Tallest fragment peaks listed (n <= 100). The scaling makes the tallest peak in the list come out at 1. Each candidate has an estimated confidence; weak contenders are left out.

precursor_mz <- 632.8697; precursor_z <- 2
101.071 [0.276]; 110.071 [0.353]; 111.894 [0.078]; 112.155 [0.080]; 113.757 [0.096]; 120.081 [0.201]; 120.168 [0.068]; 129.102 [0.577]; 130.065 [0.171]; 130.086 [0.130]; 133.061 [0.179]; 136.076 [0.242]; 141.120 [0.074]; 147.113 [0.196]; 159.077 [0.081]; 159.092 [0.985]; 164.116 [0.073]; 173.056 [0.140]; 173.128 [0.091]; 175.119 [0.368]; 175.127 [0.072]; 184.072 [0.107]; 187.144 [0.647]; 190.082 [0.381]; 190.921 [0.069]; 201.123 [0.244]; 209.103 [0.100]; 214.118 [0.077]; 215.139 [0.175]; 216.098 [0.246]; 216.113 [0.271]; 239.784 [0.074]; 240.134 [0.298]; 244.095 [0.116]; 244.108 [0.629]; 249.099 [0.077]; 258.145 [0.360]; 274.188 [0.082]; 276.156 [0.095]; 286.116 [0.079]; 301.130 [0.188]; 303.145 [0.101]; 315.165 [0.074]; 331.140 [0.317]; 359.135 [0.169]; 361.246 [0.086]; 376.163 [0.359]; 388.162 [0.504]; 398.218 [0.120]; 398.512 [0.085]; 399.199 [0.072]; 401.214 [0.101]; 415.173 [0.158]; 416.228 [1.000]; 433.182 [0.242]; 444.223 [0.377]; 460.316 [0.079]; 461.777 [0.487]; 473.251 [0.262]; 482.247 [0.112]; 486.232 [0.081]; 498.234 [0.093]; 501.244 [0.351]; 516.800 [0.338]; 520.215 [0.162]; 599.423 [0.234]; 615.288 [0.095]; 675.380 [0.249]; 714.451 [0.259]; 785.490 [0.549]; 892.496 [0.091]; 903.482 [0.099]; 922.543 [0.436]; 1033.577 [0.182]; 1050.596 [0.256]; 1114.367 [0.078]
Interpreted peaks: y1+ = 175.12; y2+ = 274.19; y5+ = 599.42; y6+ = 714.45; y7+ = 785.49; y8+ = 922.54; y8++ = 461.78; y9+ = 1050.60; b2+ = 215.14; b8+ = 892.50; y9-NH3+ = 1033.58; y9-H2O++ = 516.80; a2+ = 187.14; Imm-Q = 101.07; Imm-H = 110.07
Proposed sequence: TIQHADLLVVR
ID confidence: 0.99
Mods: none; Monoisotopic mass: 1263.7299 Da; Error: -4.0 ppm; Species: Mycobacterium tuberculosis; Measured neutral mass: 1263.725 Da; Stretches of unproven order: T1-I2

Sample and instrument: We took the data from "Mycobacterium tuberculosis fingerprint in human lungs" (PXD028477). The study covers Homo sapiens and Mycobacterium tuberculosis H37Rv. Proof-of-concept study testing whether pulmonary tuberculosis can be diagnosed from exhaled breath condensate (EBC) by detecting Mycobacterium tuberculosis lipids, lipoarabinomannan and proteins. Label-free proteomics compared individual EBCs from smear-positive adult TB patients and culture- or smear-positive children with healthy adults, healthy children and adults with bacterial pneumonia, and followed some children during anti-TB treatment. EBC lyophilised; 35 µg protein in 5% SDS, TCEP/chloroacetamide, S-Trap trypsin digestion; nanoLC C18 50 cm, 60 min gradient, Q Exactive HF-X DDA top12 HCD; Mascot search against human and M. tuberculosis H37Rv. Experimental condition: material: exhaled breath condensate; extract: total protein, trypsin digest. Proteins were digested with trypsin. The spectra were recorded on Q Exactive HF-X.